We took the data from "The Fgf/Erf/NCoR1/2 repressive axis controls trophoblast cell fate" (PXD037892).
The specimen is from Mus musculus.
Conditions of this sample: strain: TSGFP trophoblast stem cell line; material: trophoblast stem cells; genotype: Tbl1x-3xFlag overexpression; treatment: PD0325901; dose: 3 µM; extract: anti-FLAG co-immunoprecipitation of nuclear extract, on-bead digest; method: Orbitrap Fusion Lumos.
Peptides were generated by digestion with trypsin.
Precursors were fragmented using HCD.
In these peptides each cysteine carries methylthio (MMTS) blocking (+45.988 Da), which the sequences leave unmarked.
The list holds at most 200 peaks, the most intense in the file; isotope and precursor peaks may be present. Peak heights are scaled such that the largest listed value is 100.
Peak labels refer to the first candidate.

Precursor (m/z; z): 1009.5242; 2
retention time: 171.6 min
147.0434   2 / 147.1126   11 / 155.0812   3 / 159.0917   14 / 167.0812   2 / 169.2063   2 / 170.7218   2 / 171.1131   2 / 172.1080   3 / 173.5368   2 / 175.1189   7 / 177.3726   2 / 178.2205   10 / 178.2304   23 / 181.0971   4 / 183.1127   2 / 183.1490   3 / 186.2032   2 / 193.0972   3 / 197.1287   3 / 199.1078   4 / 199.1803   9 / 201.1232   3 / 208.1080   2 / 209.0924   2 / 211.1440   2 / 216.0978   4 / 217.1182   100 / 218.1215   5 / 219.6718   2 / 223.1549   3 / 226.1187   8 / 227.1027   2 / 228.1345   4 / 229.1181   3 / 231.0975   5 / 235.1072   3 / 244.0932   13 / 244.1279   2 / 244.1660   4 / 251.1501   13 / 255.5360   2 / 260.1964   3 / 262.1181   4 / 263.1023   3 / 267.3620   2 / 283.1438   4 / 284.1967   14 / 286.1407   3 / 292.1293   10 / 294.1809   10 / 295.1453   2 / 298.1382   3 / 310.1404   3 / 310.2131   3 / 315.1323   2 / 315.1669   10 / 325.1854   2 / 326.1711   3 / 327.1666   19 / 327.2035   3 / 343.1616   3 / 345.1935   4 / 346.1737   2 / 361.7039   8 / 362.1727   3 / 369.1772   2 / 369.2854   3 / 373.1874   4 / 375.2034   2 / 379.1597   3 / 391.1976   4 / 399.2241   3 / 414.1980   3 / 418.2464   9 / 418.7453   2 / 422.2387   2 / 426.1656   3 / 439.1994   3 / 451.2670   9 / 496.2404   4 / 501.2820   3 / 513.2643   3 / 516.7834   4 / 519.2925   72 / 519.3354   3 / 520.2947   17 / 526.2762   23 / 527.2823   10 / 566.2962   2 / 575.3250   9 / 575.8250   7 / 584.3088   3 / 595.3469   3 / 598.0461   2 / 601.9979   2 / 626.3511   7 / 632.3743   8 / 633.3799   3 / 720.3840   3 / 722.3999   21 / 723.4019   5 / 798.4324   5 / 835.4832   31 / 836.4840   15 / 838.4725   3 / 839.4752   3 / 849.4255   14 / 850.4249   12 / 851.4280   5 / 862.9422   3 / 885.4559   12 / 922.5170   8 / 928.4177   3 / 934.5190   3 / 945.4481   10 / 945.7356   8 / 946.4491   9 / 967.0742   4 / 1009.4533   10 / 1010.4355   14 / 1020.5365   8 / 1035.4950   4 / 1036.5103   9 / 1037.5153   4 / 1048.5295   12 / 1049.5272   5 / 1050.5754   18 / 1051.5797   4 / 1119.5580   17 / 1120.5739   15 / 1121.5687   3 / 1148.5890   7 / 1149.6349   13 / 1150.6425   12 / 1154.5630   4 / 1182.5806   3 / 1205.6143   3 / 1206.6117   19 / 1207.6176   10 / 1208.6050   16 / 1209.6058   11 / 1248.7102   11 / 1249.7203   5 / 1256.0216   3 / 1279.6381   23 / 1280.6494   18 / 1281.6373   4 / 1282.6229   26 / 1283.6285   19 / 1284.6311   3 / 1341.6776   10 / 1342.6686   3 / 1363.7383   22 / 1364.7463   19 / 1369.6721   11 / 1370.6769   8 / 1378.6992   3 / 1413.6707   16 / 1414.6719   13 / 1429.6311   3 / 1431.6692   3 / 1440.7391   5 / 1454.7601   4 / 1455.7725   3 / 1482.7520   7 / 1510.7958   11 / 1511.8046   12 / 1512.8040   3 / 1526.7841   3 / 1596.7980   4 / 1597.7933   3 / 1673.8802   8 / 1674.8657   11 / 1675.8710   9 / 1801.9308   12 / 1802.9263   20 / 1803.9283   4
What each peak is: y2 (217.1182), b7 (835.4832), b4 (526.2762), b12 (1363.7383), b6 (722.3999), b15 M+1 (1802.9263), b12 M+1 (1364.7463), y3-H2O (327.1666), b9 (1050.5754), b7 M+1 (836.4840), b2 (251.1501), b10 (1149.6349), b13 M+1 (1511.8046), b10 M+1 (1150.6425), b15 (1801.9308), b11 (1248.7102), b13 (1510.7958), b4 M+1 (527.2823), internal SQV (315.1669), b10(2+) (575.3250), b14 (1673.8802), b8 (922.5170), b10(2+) M+1 (575.8250), b6 M+1 (723.4019), b11 M+1 (1249.7203), y2 M+1 (218.1215), internal FQP (373.1874), b9 M+1 (1051.5797), b15 M+2 (1803.9283), y2-H2O (199.1078), b9-H2O(2+) (516.7834), internal VDF (362.1727), internal FYQ (439.1994), y12-NH3 (1378.6992), internal DFY (426.1656), b13 M+2 (1512.8040), internal PVI (310.2131), internal QVV (327.2035), a2 (223.1549), internal QPV (325.1854)
Interpretation: HLFQPVISQVVDFYQPT - firm
PTMs: none
Formula: C96H140N22O26
Calculated monoisotopic mass: 2017.0309 Da
Share of listed intensity explained: 35%
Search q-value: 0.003
Organism: Mus musculus
Cleavage: one end was not made by the enzyme
Residues whose order the peaks leave open: H1-L2, F3-Q4, P5-V6, P16-T17